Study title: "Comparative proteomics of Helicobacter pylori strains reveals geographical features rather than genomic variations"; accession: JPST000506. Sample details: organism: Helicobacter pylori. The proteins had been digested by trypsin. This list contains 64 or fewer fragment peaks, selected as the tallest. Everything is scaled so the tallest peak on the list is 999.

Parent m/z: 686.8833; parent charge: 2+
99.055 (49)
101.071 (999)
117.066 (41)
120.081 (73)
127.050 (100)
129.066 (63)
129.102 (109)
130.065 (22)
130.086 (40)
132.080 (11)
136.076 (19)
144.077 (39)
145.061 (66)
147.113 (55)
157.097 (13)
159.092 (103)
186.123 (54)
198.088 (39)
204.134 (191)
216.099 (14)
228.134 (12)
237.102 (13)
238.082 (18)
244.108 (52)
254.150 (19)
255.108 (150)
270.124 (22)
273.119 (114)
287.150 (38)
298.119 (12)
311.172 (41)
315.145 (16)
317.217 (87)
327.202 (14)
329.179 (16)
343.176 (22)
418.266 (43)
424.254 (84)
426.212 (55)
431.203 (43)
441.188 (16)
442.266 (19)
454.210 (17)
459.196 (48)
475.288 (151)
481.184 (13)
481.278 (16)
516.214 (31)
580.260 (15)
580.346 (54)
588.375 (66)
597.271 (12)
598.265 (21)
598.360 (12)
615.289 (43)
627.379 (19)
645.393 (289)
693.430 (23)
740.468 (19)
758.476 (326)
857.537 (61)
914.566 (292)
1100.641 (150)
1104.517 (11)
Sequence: GSQWGVIGLGTIGK
Confidence in the match: high, 99%
Modified residues: none | Theoretical neutral mass: 1371.7510 Da
Peak labels: 101.07 = immonium Q; 117.07 = a2; 127.05 = b2-H2O; 129.10 = y1-H2O; 130.09 = y1-NH3; 145.06 = b2; 147.11 = y1; 157.10 = int. GV; 159.09 = immonium W; 186.12 = y2-H2O; 198.09 = int. SQ-H2O; 204.13 = y2; 216.10 = int. SQ; 228.13 = int. GLG; 244.11 = int. WG; 255.11 = b3-H2O; 273.12 = b3; 287.15 = int. QW-CO; 315.15 = int. QW; 317.22 = y3; 327.20 = int. GVIG; 329.18 = int. GLGT; 343.18 = int. WGV; 418.27 = y4; 431.20 = a4; 441.19 = b4-H2O; 459.20 = b4; 475.29 = y5; 588.38 = y6; 598.27 = b6-NH3; 615.29 = b6; 627.38 = y7-H2O; 645.39 = y7; 740.47 = y8-H2O; 758.48 = y8; 857.54 = y9; 914.57 = y10; 1100.64 = y11